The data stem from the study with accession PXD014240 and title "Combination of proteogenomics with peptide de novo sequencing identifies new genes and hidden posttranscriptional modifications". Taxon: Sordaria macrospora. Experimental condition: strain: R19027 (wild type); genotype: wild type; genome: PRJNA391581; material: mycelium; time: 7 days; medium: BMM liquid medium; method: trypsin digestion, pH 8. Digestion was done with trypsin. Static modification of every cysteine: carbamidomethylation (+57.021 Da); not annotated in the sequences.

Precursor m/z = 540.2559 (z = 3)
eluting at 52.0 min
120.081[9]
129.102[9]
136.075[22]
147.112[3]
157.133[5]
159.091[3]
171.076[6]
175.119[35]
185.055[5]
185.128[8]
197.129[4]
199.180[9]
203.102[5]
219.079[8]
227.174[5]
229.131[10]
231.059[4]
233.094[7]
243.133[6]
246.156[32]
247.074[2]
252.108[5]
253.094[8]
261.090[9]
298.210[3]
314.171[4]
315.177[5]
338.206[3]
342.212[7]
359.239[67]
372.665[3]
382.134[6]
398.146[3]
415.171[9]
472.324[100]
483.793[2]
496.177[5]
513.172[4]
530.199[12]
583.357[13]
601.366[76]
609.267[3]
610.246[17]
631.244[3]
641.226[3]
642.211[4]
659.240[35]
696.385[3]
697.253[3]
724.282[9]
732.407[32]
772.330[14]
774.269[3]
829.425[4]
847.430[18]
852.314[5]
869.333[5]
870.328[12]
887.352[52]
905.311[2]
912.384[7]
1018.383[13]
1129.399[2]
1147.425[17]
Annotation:
136.075  imm Y
157.133  internal LA-CO
175.119  y1
185.128  internal LA
199.180  internal LL-CO
219.079  internal DM-CO
227.174  internal LL
229.131  y2-NH3
233.094  internal ME-CO
243.133  internal EL
246.156  y2
247.074  internal DM
252.108  internal NH
253.094  internal HD
261.090  internal ME
298.210  internal LLA
342.212  y3-NH3
359.239  y3
382.134  internal HDE
398.146  b3-NH3
415.171  b3
472.324  y4
496.177  internal NHDE
513.172  b4-NH3
530.199  b4
583.357  y5-H2O
601.366  y5
631.244  a5
641.226  b5-H2O
642.211  b5-NH3
659.240  b5
732.407  y6
772.330  b6
829.425  y7-H2O
847.430  y7
869.333  b7-H2O
870.328  b7-NH3
887.352  b7
1018.383  b8
1147.425  b9
Candidates, best first:
1) YNHDELDMELLAR	near certain
Molecular formula: C69H107N19O24S; Calculated mass: 1617.7457 Da; Error: +0.1 ppm; Share of listed intensity explained: 85%; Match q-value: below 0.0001; Observed mass: 1617.746 Da